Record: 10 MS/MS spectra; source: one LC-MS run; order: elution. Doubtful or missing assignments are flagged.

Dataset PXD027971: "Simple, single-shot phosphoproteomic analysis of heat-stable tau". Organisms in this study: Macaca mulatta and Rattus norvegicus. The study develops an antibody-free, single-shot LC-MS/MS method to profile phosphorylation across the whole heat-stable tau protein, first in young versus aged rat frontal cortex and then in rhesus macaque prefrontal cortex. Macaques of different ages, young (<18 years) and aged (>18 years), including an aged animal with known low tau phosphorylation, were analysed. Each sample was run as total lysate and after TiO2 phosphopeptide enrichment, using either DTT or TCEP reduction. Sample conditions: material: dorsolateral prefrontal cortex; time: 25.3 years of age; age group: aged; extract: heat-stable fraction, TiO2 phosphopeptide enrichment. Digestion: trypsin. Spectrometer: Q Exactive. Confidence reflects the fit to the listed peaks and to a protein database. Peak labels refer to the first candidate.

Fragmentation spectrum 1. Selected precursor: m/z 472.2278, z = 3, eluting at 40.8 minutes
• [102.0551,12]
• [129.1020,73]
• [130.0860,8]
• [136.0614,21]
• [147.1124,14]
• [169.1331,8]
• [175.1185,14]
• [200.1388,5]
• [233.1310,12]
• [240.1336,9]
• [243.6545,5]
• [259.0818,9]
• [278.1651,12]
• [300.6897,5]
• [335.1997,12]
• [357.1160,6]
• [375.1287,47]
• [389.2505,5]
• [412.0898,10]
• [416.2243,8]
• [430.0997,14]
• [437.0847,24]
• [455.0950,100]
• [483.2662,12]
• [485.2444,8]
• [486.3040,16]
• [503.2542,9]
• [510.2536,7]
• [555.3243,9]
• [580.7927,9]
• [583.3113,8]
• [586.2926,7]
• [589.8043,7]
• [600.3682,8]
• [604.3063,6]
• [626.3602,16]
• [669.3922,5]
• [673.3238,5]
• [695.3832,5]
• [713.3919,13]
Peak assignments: 175.1185 y1 +R; 389.2505 y3 +TL; 486.3040 y4 +P; 243.6545 y4++; 416.2243 b4; 503.2542 b5 +S; 604.3063 b6 +T; 555.3243 y5-H3PO4; 278.1651 y5-H3PO4++; 626.3602 y6-H3PO4; 713.3919 y7-H3PO4; 580.7927 y12-H3PO4++; 485.2444 b5-H2O; 586.2926 b6-H2O; 673.3238 b7-H2O
Matches:
1. RSATSTSAS[Phospho]PTLR (high, 99%)

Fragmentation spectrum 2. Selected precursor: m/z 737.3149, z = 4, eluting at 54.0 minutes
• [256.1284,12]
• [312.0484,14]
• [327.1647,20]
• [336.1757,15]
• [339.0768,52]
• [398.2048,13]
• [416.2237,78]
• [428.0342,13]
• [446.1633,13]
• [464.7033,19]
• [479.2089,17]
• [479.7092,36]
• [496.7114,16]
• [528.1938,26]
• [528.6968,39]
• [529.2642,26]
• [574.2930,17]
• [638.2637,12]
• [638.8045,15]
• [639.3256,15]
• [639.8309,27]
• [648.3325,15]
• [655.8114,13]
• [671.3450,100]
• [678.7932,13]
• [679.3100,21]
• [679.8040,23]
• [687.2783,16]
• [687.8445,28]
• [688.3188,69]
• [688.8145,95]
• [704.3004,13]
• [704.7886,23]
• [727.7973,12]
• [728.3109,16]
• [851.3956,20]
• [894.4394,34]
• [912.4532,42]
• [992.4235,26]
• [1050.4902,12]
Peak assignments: 416.2237 y4; 574.2930 y6 +GT; 671.3450 y7 +P; 336.1757 y7++; 992.4235 y10 +PGS[Phospho]; 496.7114 y10++; 894.4394 y10-H3PO4; 688.3188 y15-H3PO4++; 728.3109 b14-H2O++; 256.1284 int PGT; 688.8145 y15-H3PO4++ iso1
Matches:
1. T[Phospho]PPSSGEPPKSGDRSGYSSPGS[Phospho]PGTPGSR (very low, 15%)
2. T[Phospho]PPSSGEPPKSGDRSGYSS[Phospho]PGSPGTPGSR (very low, 5%)
3. TPPSSGEPPKSGDRSGYSS[Phospho]PGS[Phospho]PGTPGSR (very low, 5%)
4. none of these (medium, 75%)
These differ only in where the modification sits.

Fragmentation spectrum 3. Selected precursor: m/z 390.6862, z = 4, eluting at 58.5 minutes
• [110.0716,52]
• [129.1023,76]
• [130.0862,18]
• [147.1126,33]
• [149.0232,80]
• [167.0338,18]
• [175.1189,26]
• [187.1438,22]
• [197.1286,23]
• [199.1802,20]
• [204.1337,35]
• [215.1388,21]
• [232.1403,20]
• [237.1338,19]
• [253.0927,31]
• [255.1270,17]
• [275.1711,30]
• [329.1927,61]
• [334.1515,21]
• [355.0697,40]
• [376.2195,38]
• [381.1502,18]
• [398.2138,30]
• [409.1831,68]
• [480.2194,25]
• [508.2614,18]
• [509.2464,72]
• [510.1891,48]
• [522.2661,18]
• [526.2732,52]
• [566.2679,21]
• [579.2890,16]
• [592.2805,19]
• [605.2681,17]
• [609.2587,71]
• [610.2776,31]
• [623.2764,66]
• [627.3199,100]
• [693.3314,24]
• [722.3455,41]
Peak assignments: 175.1189 y1 +R; 232.1403 y2 +G; 329.1927 y3 +P; 409.1831 b4; 480.2194 b5 +A; 609.2587 b6 +E; 722.3455 b7 +I; 398.2138 y4-H3PO4; 526.2732 y5-H3PO4; 627.3199 y6-H3PO4; 334.1515 b3-H2O; 381.1502 int DHGA; 110.0716 imm(H)
Matches:
1. VDHGAEIITQS[Phospho]PGR (high, 98%)

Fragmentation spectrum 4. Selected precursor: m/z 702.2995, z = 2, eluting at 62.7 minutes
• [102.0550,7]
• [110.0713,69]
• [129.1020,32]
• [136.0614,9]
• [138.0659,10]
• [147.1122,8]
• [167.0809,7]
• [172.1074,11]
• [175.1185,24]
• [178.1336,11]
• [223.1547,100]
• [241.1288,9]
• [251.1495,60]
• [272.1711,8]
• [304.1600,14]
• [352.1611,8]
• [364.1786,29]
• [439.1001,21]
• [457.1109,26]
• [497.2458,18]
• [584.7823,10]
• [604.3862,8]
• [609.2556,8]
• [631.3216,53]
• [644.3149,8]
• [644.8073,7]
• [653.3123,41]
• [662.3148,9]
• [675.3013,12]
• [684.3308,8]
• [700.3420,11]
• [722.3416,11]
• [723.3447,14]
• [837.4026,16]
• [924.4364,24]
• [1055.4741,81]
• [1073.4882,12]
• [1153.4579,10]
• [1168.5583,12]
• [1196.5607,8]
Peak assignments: 175.1185 y1 +R; 304.1600 y2 +E; 631.3216 y5 +PMV; 1153.4579 y9; 251.1495 b2 +HI; 700.3420 y6-H3PO4; 837.4026 y7-H3PO4; 924.4364 y8-H3PO4; 1055.4741 y9-H3PO4; 1168.5583 y10-H3PO4; 584.7823 y10-H3PO4++; 364.1786 b3-H2O; 675.3013 b6-H3PO4; 223.1547 a2; 653.3123 prec-H3PO4++; 102.0550 imm(E); 110.0713 imm(H)
Matches:
1. HIMSHS[Phospho]PMVER (high, 98%)

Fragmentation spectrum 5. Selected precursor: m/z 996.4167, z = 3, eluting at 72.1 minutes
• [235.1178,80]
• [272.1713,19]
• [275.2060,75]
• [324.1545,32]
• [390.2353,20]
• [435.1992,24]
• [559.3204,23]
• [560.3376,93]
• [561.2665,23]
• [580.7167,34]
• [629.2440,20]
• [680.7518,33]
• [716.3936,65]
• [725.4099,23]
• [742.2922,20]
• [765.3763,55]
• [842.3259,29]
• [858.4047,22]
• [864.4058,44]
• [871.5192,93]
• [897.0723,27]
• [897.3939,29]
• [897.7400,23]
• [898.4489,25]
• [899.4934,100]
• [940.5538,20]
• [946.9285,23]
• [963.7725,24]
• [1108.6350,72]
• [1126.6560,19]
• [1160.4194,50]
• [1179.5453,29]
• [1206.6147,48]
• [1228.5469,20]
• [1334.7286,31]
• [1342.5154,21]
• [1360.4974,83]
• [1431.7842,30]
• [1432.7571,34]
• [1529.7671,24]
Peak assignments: 275.2060 y2 +KK; 390.2353 y3 +D; 560.3376 y5 +GL; 871.5192 y8 +PTI; 1206.6147 y11 +PAS[Phospho]; 1529.7671 y14 +PPE; 765.3763 y14++; 435.1992 b4; 940.5538 y9-H3PO4; 1108.6350 y11-H3PO4; 1334.7286 y13-H3PO4; 1431.7842 y14-H3PO4; 716.3936 y14-H3PO4++; 1360.4974 b13-H3PO4; 680.7518 b13-H3PO4++; 842.3259 b16-H3PO4++; 963.7725 prec-H3PO4+++; 235.1178 int PH; 324.1545 int PPE
Matches:
1. AEPHSEDDSHDAS[Phospho]PPEPAS[Phospho]PTIGLDKK (medium, 75%)
2. AEPHS[Phospho]EDDSHDASPPEPAS[Phospho]PTIGLDKK (very low, 10%)
3. AEPHSEDDS[Phospho]HDASPPEPAS[Phospho]PTIGLDKK (very low, 5%)
These differ only in where the modification sits.

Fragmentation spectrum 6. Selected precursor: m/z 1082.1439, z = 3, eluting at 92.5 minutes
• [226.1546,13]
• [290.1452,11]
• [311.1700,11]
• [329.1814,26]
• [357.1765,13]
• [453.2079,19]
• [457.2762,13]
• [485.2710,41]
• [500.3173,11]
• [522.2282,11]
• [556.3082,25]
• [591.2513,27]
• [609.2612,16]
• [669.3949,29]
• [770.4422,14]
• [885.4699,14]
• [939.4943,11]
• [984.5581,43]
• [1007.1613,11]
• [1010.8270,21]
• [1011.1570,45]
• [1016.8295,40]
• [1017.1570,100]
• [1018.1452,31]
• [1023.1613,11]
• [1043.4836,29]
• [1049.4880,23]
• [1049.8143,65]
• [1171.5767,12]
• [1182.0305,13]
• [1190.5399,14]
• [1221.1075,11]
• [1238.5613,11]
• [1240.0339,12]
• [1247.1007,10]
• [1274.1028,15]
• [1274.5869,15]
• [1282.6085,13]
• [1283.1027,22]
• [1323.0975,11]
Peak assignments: 290.1452 y2 +DR; 453.2079 y3 +Y; 329.1814 b3 +KAE; 485.2710 b5 +GV; 556.3082 b6 +A; 669.3949 b7 +L; 770.4422 b8 +T; 522.2282 y4-H3PO4; 609.2612 y5-H3PO4; 311.1700 b3-H2O; 457.2762 a5; 1049.4880 prec-H3PO4+++; 357.1765 int AEGV; 1049.8143 prec-H3PO4+++ iso1
Matches:
1. KAEGVALTNATGAVESTS[Phospho]QAGDRGSVSS[Phospho]YDR (very low, 20%)
2. KAEGVALTNATGAVES[Phospho]TSQAGDRGSVSS[Phospho]YDR (very low, 20%)
3. KAEGVALTNATGAVESTSQAGDRGS[Phospho]VSS[Phospho]YDR (very low, 20%)
4. KAEGVALTNAT[Phospho]GAVESTSQAGDRGSVSS[Phospho]YDR (very low, 10%)
5. none of these (very low, 30%)
These differ only in where the modification sits.

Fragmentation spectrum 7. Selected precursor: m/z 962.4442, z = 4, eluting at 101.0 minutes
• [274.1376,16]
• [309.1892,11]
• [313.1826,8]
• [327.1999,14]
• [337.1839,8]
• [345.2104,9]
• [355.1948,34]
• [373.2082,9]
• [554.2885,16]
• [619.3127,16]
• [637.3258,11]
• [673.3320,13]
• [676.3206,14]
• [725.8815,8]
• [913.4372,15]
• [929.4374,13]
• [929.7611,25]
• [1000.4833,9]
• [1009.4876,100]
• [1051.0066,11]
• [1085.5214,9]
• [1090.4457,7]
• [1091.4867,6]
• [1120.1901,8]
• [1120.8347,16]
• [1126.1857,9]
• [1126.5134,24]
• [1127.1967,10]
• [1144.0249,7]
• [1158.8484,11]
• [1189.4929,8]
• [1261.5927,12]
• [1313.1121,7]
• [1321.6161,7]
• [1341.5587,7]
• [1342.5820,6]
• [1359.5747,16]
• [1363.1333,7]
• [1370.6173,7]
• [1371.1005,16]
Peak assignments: 676.3206 y6; 725.8815 y12++; 1009.4876 y17++; 673.3320 y17+++; 1370.6173 y23++; 1126.5134 y29+++; 1158.8484 y30+++ +P; 274.1376 b3 +ATT; 373.2082 b4 +V; 1000.4833 y17-H2O++; 1051.0066 y18-H3PO4++; 1091.4867 y18-NH3++; 1313.1121 y22-H2O++; 1321.6161 y23-H3PO4++; 355.1948 b4-H2O; 345.2104 a4; 309.1892 int KTP-H2O; 327.1999 int KTP
Matches:
1. ATTVPGS[Phospho]PSKTPEEVST[Phospho]PPEEDRLYLQTPTSSER (very low, 25%)
2. ATTVPGS[Phospho]PSKTPEEVSTPPEEDRLYLQT[Phospho]PTSSER (very low, 10%)
3. ATTVPGSPSKT[Phospho]PEEVST[Phospho]PPEEDRLYLQTPTSSER (very low, 5%)
4. ATTVPGSPS[Phospho]KTPEEVST[Phospho]PPEEDRLYLQTPTSSER (very low, 5%)
5. none of these (low, 55%)
These differ only in where the modification sits.

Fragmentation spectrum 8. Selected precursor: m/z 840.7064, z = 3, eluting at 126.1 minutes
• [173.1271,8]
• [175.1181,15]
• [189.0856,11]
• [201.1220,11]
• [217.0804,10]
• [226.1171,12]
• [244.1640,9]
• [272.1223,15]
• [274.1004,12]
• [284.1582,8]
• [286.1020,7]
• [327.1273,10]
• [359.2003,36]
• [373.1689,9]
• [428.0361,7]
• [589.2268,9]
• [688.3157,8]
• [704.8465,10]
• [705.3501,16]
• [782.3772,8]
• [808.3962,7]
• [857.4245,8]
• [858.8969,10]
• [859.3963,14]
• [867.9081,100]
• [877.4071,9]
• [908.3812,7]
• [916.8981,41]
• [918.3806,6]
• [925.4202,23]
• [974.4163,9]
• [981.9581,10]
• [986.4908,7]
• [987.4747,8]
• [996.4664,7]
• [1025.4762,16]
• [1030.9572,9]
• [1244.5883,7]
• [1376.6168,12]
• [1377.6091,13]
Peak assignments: 175.1181 y1 +R; 359.2003 y3 +PS; 996.4664 y9; 1244.5883 y11 +FT; 916.8981 y16++; 974.4163 y17++ +D; 1030.9572 y18++ +L; 272.1223 b3 +VGD; 373.1689 b4 +T; 688.3157 b7 +SLD; 704.8465 y13-H3PO4++; 867.9081 y16-H3PO4++; 908.3812 y16-NH3++; 925.4202 y17-H3PO4++; 981.9581 y18-H3PO4++; 1025.4762 y19-H3PO4++; 173.1271 int SL-CO; 189.0856 int TS; 201.1220 int SL; 217.0804 int DT; 274.1004 int GDT; 327.1273 int DPN; 589.2268 int PNDFD; 705.3501 y13-H3PO4++ iso1
Matches:
1. VGDTSLDPNDFDFTVTGRGS[Phospho]PSR (medium, 80%)
2. VGDTSLDPNDFDFTVT[Phospho]GRGSPSR (very low, 5%)
3. none of these (very low, 15%)
These differ only in where the modification sits.

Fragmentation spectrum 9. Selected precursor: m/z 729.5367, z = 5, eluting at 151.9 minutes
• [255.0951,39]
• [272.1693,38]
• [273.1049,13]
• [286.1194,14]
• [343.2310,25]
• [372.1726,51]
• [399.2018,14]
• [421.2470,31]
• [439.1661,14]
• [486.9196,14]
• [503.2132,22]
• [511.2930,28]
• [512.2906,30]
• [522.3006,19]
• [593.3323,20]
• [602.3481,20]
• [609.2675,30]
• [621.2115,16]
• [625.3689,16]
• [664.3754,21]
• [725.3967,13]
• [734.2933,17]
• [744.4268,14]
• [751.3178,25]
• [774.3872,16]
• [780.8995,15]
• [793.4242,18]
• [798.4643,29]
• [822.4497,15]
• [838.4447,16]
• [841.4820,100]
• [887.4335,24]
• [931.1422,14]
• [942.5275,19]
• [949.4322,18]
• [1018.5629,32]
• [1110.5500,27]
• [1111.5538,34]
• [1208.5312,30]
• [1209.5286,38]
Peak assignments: 744.4268 y7; 841.4820 y8 +P; 421.2470 y8++; 942.5275 y9 +T; 522.3006 y10++ +T; 486.9196 y15+++; 751.3178 b7; 949.4322 b9 +PT; 621.2115 b6-NH3; 734.2933 b7-NH3; 1209.5286 b11-H2O
Matches:
1. SGSEYNLPTFMSLYS[Phospho]PTETPSGSSTTPSSGRPLK (very low, 30%)
2. SGSEYNLPTFMS[Phospho]LYSPTETPSGSSTTPSSGRPLK (very low, 10%)
3. SGSEYNLPTFMSLYSPTET[Phospho]PSGSSTTPSSGRPLK (very low, 5%)
4. SGSEYNLPTFMSLY[Phospho]SPTETPSGSSTTPSSGRPLK (very low, 5%)
5. none of these (low, 50%)
These differ only in where the modification sits.

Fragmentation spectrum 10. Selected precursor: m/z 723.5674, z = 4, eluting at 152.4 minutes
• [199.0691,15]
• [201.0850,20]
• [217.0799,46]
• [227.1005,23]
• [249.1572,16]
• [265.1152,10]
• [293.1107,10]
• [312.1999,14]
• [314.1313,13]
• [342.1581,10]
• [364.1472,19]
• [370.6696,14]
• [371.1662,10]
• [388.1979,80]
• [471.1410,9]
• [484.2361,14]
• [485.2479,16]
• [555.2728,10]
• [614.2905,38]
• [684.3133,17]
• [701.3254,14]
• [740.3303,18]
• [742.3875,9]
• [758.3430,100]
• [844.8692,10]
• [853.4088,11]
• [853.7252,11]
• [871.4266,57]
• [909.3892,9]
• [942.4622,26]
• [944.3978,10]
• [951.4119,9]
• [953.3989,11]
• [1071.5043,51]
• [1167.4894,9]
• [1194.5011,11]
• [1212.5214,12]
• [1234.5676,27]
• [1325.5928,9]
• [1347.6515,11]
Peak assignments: 388.1979 b4; 485.2479 b5 +P; 614.2905 b6 +E; 701.3254 b7 +S; 758.3430 b8 +G; 871.4266 b9 +L; 942.4622 b10 +A; 1071.5043 b11 +E; 1234.5676 b12 +Y; 1347.6515 b13 +L; 217.0799 y2-H2O; 342.1581 b7-H2O++; 740.3303 b8-H2O; 370.6696 b8-H2O++; 371.1662 b8-NH3++; 853.4088 b9-H2O; 201.0850 int AE; 227.1005 int PE; 265.1152 int EY-CO; 293.1107 int EY; 314.1313 int PES; 364.1472 int AEY; 484.2361 int PESGL; 555.2728 int PESGLA
Matches:
1. KMGAPESGLAEYLFDKHTLGDS[Phospho]DNES (low, 40%)
2. KMGAPESGLAEYLFDKHT[Phospho]LGDSDNES (very low, 25%)
3. KMGAPESGLAEYLFDKHTLGDSDNES[Phospho] (very low, 20%)
These differ only in where the modification sits.